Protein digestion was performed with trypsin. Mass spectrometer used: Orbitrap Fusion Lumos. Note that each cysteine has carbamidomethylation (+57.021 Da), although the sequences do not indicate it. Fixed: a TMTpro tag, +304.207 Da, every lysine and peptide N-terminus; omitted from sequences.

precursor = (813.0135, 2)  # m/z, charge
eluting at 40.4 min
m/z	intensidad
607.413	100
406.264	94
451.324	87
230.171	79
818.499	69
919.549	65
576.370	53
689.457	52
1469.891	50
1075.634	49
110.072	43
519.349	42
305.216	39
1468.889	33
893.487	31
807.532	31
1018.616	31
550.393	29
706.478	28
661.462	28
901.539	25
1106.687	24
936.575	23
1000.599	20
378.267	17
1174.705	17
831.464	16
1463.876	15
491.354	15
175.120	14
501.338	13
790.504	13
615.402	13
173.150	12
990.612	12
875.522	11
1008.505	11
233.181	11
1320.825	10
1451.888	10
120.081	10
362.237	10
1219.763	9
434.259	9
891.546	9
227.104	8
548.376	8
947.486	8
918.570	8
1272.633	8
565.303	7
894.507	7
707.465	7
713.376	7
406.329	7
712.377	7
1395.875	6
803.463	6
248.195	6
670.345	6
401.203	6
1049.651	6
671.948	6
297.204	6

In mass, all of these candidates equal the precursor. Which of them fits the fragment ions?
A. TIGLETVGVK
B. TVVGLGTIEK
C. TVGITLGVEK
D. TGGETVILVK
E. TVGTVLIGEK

Result: A, TIGLETVGVK. Matched b and y fragment ions: 18 for A, 4 for B, 4 for C, 6 for D and 4 for E.

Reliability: confident, 99%
Peak annotations:
* 451.324 = y1
* 550.393 = y2
* 607.413 = y3
* 706.478 = y4
* 807.532 = y5
* 936.575 = y6
* 1049.651 = y7
* 1106.687 = y8
* 1219.763 = y9
* 406.264 = b1
* 519.349 = b2
* 576.370 = b3
* 689.457 = b4
* 818.499 = b5
* 919.549 = b6
* 1018.616 = b7
* 1075.634 = b8
* 1174.705 = b9
* 790.504 = y5-NH3
* 918.570 = y6-H2O
* 501.338 = b2-H2O
* 901.539 = b6-H2O
* 1000.599 = b7-H2O
* 378.267 = a1
* 491.354 = a2
* 548.376 = a3
* 661.462 = a4
* 891.546 = a6
* 401.203 = internal-GLET
* 305.216 = tag ion